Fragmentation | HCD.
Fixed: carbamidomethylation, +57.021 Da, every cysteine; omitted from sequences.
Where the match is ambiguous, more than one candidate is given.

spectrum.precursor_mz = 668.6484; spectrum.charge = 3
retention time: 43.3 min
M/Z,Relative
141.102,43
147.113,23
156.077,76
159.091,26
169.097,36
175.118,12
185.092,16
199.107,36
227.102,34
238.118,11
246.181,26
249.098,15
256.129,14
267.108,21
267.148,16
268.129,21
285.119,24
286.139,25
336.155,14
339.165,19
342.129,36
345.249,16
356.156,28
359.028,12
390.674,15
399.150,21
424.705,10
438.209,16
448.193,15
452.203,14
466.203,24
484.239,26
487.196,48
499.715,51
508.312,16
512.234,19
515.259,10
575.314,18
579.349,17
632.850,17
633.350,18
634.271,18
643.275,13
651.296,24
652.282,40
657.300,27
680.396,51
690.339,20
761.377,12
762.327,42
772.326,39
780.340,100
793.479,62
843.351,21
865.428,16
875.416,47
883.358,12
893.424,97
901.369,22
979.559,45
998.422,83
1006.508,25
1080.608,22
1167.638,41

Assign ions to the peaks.
156.08 y1, 285.12 y2, 356.16 y3, 487.20 y4, 657.30 y6, 772.33 y7, 901.37 y8, 998.42 y9, 499.72 y9^2, 466.20 b4, 652.28 b5, 780.34 b6, 390.67 b6^2, 893.42 b7, 1006.51 b8, 267.11 y2-H2O, 883.36 y8-H2O, 448.19 b4-H2O, 634.27 b5-H2O, 762.33 b6-H2O, 875.42 b7-H2O, 438.21 b7-H2O^2, 865.43 a7, 199.11 internal PE-CO, 227.10 internal PE, 286.14 internal DGI, 342.13 internal PED, 399.15 internal PEDG, 452.20 internal QHW, 512.23 internal PEDGI, 643.28 internal PEDGIM, 159.09 W immonium

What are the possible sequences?
1) EAQHWQLLPEDGIMAEH (99%)

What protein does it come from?
Semaphorin-7A (SEMA7A, O75326), residues 623 to 639.

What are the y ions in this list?
y1, y2, y3, y4, y6, y7, y8 and y9.

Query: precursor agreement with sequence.
The theoretical value, m/z 668.6475, yields a relative error of +1.3 ppm.

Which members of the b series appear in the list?
b4, b5, b6, b7 and b8.